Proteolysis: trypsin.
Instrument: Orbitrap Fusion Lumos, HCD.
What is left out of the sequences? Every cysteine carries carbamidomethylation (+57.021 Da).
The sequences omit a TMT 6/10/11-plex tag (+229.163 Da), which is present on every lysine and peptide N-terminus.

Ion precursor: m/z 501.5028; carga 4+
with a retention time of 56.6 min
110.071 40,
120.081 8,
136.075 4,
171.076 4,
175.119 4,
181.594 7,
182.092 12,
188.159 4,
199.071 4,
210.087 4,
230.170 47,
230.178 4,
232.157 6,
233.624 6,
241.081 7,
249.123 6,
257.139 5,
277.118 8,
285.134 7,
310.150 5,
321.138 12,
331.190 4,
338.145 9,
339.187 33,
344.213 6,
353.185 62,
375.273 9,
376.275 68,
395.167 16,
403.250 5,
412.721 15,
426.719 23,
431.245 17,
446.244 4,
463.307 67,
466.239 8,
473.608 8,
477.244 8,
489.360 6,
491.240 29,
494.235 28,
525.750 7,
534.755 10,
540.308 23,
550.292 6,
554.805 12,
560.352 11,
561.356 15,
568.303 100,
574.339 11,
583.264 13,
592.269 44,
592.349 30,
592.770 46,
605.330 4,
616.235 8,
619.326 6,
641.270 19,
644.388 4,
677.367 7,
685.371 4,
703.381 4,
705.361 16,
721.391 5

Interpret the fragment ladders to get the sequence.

Converting the precursor at m/z 501.5028 (4+) to neutral mass gives 2001.982 Da.

y ladder, read from the C-terminal end, beginning with water plus a proton (19.018):
y1 376.275: +357.257 = K(+229.16)
y2 463.307: +87.032 = S
y3 592.349: +129.042 = E
y4 721.391: +129.042 = E
MH+ minus the last y ion: 1281.60 = a gap, not read here

Reading the b ions from the N-terminus, with a proton (1.007) as the start:
b1 344.213: +343.206 = N with the terminal +229.16
b2 431.245: +87.032 = S
b3 568.303: +137.058 = H
b4 705.361: +137.058 = H

b 705.361 plus y 721.391 differs from the neutral mass plus two protons by 577.24 = a gap, not read here

These singly charged ions give only part of the sequence: NSHH[577.24 Da]EESK.

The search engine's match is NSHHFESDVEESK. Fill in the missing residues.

The gap of 577.24 is FESDV, calculated 577.238.
Whole peptide: calculated 2001.980 Da, measured 2001.982.

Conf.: confident
Ions assigned: b3 = 568.303; y1 = 376.275; y2 = 463.307; b4²⁺ = 353.185; cleaved tag = 230.170; b8²⁺ isotope = 592.770; b8²⁺ = 592.269; H immonium = 110.071; y3 = 592.349; b6²⁺ = 491.240; a3 = 540.308; b5²⁺ = 426.719; b2 = 431.245; b4 = 705.361; b8-H2O²⁺ = 583.264; y3-H2O = 574.339; b7²⁺ = 534.755; internal-FE = 277.118; F immonium = 120.081; a4 = 677.367; internal-HF = 285.134; b7-H2O²⁺ = 525.750; b3-H2O = 550.292; y2²⁺ = 232.157; internal-FE-CO = 249.123; b1 = 344.213; internal-HF-CO = 257.139; a2 = 403.250; y4 = 721.391; y4-H2O = 703.381